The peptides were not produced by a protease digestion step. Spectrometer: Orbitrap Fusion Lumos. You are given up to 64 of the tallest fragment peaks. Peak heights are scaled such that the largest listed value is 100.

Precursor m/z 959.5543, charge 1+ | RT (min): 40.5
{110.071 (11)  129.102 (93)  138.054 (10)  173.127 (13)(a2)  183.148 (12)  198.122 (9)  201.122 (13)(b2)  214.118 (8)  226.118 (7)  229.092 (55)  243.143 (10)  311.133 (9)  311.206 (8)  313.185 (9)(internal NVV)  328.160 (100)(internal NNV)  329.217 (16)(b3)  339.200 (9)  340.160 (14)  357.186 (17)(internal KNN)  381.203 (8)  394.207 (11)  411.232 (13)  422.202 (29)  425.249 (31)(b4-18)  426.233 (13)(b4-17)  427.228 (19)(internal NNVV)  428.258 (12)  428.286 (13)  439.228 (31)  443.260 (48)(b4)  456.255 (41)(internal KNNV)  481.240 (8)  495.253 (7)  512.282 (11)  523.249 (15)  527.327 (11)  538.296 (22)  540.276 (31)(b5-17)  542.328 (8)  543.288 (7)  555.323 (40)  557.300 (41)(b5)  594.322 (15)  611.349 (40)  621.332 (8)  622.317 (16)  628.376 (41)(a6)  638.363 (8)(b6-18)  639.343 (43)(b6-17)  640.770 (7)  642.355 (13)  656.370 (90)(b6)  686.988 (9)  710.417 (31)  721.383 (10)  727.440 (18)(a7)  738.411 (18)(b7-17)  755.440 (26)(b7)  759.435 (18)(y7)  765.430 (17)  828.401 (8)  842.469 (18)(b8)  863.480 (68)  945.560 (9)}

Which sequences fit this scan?
SLKNNVVSV (99%)

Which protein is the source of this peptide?
Transforming growth factor-beta-induced protein ig-h3 (TGFBI, Q15582, Homo sapiens), residues 600 to 608.

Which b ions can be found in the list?
b2, b3, b4, b5, b6, b7 and b8.

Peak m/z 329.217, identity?
m/z 329.217 is b3: the first 3 residues (SLK), charge 1+.